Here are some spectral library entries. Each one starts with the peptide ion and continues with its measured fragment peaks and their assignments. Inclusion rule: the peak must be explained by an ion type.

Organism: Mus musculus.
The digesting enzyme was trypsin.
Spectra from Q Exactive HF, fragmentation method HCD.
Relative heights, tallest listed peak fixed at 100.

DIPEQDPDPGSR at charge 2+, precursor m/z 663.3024
(416.225 100) y(4)
(628.305 27) y(6)
(201.124 24) a(2)
(227.103 24) internal PE
(470.188 24) internal PEQD
(199.108 16) internal PE-CO
(549.247 13) y(10)++
(682.268 12) internal PEQDPD
(355.162 11) internal PEQ
(871.391 9) y(8)
(1097.486 7) y(10)
(175.119 6) y(1)
(743.332 6) y(7)
(1000.434 5) y(9)
(244.093 3) internal QD
(213.087 3) internal DP
(854.365 3) y(8)-NH3
(240.097 2) internal EQ-H2O
(399.198 2) y(4)-NH3
(229.118 2) b(2)
(540.737 2) y(10)-NH3++
(314.656 2) y(6)++
(355.124 2) internal EQD-H2O
(373.134 2) internal EQD
(427.193 1) y(8)-H2O++
(456.174 1) internal QDPD
(398.213 1) y(4)-H2O
(155.081 1) internal PG
(258.109 1) internal EQ
(531.247 1) y(5)
Probability: 99%

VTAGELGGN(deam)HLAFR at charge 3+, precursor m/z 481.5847
(173.128 100) a(2)
(120.081 100) Imm-F
(643.367 92) y(5)
(872.437 86) y(8)
(175.119 78) y(1)
(201.124 67) b(2)
(183.113 67) b(2)-H2O
(436.721 59) y(8)++
(258.108 52) internal AGE
(393.224 48) y(3)
(506.309 47) y(4)
(322.187 46) y(2)
(985.516 28) y(9)
(815.418 26) y(7)
(230.113 25) internal TAG
(493.265 19) y(9)++
(244.165 17) a(3)
(254.150 16) b(3)-H2O
(228.134 15) internal LGG
Probability: 98%

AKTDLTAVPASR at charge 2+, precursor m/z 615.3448
(200.139 100) b(2)
(175.119 87) y(1)
(1030.548 84) y(10)
(430.237 63) y(4)
(929.501 53) y(9)
(814.473 48) y(8)
(600.343 43) y(6)
(529.309 35) y(5)
(416.214 31) b(4)
(413.215 27) y(4)-NH3
Probability: 99%

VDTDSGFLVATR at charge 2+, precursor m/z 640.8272
(850.477 100) y(8)
(215.102 91) b(2)
(347.204 73) y(3)
(763.442 72) y(7)
(559.354 68) y(5)
(175.119 63) y(1)
(446.272 60) y(4)
(187.108 59) a(2)
(965.503 57) y(9)
(1066.554 48) y(10)
(217.082 42) internal DT
(706.422 31) y(6)
(120.081 28) Imm-F
(1181.582 27) y(11)
(199.072 21) internal DT-H2O
(276.166 21) y(2)
(189.087 15) internal DT-CO
(158.092 10) y(1)-NH3
(316.150 10) b(3)
(304.112 9) internal TDS
(292.128 9) internal SGF
Probability: 99%